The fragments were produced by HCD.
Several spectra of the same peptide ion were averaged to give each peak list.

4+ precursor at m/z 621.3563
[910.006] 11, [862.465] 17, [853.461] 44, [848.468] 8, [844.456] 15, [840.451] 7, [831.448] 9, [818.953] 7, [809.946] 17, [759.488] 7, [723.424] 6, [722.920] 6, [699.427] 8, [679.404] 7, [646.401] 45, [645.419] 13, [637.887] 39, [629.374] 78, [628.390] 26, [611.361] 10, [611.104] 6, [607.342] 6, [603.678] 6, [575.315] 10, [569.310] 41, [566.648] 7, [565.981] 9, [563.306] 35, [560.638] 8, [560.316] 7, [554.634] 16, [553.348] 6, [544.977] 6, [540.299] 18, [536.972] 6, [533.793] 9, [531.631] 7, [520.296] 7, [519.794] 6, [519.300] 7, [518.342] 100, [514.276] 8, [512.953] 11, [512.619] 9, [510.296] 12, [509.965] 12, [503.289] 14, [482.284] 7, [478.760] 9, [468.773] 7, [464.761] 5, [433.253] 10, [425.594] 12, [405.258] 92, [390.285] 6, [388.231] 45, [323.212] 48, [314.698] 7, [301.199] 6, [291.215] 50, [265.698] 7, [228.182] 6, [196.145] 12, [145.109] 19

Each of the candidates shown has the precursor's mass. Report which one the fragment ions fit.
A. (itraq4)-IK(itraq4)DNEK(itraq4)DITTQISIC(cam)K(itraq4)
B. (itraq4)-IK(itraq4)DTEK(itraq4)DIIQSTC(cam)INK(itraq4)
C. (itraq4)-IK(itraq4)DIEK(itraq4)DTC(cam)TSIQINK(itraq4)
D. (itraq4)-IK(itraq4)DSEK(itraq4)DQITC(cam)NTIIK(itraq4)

Select C ((itraq4)-IK(itraq4)DIEK(itraq4)DTC(cam)TSIQINK(itraq4)).

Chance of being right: 99%
Explained peaks: y3 at 518.342, y2 at 405.258, y4-NH3 at 629.374, y1 at 291.215, b3++ at 323.212, y2-NH3 at 388.231, y4 at 646.401, b11-H2O++ at 853.461, b7++ at 637.887, b3-NH3 at 628.390, tag ion at 145.109, b11++ at 862.465, b10-H2O++ at 809.946, b3 at 645.419, b7+++ at 425.594, b12-H2O++ at 910.006, b9+++ isotope at 512.953, b11+++ at 575.315, b9+++ at 512.619, b3-NH3++ at 314.698, b8-H2O++ at 679.404, b2++ at 265.698, b10++ at 818.953, y5 at 759.488